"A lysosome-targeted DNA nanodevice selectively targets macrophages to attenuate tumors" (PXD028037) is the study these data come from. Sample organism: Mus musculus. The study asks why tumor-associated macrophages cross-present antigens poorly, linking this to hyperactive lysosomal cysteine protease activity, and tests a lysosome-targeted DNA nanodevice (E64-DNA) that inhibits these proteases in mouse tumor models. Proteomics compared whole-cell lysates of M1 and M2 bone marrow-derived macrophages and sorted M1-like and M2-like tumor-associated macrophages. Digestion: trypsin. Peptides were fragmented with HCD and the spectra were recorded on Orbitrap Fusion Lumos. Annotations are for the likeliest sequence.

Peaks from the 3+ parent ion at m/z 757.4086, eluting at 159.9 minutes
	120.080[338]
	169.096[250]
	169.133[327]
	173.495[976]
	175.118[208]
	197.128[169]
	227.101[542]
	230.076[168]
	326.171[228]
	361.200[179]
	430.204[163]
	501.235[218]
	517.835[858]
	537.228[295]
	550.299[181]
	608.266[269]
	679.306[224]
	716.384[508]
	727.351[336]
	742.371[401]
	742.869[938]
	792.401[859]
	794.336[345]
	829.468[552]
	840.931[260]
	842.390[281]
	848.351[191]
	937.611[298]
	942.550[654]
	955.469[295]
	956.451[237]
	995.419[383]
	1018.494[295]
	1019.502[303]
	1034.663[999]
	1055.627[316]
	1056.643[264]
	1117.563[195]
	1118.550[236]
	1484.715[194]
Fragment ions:
mz,ion
937.611,y9+
1034.663,y10+
517.835,y10++
848.351,b7+
995.419,b8+
120.080,Imm-F
Possible identities:
* TC[Carbamidomethyl]EKDVDFIQPPVLLTLGPK, 60%
* something unlisted, 40%
Neutral mass: 2269.204 Da
Another precursor seems to contribute: HIADLAGNPEVILPVPAFNVINGGSHAGNK (4+), giving b5+ 550.299, y8+ 727.351, b8+ 792.401, b10+ 1018.494, b11+ 1117.563